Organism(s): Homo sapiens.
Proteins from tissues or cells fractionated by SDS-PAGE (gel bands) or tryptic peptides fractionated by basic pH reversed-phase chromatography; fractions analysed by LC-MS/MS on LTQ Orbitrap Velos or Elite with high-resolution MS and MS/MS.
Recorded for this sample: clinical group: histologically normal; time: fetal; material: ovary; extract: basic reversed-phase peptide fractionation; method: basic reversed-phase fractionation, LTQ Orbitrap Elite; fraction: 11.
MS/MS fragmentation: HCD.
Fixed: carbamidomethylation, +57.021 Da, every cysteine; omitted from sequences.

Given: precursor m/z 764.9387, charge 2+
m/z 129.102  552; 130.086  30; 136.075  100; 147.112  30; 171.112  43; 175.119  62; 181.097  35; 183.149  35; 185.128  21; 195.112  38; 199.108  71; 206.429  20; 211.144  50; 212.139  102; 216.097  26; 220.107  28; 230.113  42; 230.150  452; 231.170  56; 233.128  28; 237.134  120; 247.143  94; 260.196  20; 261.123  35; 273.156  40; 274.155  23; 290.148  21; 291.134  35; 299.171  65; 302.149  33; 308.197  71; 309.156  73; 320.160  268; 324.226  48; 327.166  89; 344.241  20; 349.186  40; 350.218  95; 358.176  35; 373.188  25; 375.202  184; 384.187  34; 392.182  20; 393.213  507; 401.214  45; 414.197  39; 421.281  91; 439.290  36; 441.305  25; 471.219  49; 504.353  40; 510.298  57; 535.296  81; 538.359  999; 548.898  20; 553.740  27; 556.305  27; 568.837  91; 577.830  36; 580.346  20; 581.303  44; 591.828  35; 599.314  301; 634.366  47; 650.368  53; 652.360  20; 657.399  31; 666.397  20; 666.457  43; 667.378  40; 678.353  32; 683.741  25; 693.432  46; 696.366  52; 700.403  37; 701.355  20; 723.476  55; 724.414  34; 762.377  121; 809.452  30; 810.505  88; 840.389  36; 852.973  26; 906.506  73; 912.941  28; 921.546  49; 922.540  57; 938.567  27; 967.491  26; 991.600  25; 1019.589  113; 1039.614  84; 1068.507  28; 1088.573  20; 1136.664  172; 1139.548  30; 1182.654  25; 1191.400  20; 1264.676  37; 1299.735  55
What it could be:
1. TKYPTQSGKPPLLV (0.99)
Molecular formula: C71H117N17O20
Calculated mass: 1527.8661 Da
Cleavages seen: 10 of 13
Organism: Homo sapiens
Observed mass: 1527.863 Da
Residues the ladder does not order: T1-K2, P11-L12, L13-V14
Assigned peaks: 538.359 -> y5, 393.213 -> b3, 230.150 -> b2, 599.314 -> internal PTQSGK, 375.202 -> b3-H2O, 1136.664 -> y11, 212.139 -> b2-H2O, 136.075 -> immonium Y, 568.837 -> y11 2+, 421.281 -> internal PPLL, 327.166 -> internal PTQ, 810.505 -> y8, 1039.614 -> y10, 309.156 -> internal PTQ-H2O, 308.197 -> internal PPL, 199.108 -> internal PT, 231.170 -> y2, 1299.735 -> y12, 723.476 -> y7, 650.368 -> y12 2+, 211.144 -> internal PL, 921.546 -> y9-NH3, 471.219 -> internal PTQSG, 324.226 -> internal PLL, 401.214 -> internal QSGK, 666.457 -> y6, 171.112 -> internal PT-CO, 230.113 -> internal TQ, 273.156 -> internal SGK, 414.197 -> internal PTQS, 195.112 -> internal PP, 181.097 -> internal PT-H2O, 261.123 -> internal YP, 183.149 -> internal PL-CO, 233.128 -> internal YP-CO, 938.567 -> y9, 216.097 -> internal QS, 441.305 -> y4, 1088.573 -> b10, 701.355 -> b6-H2O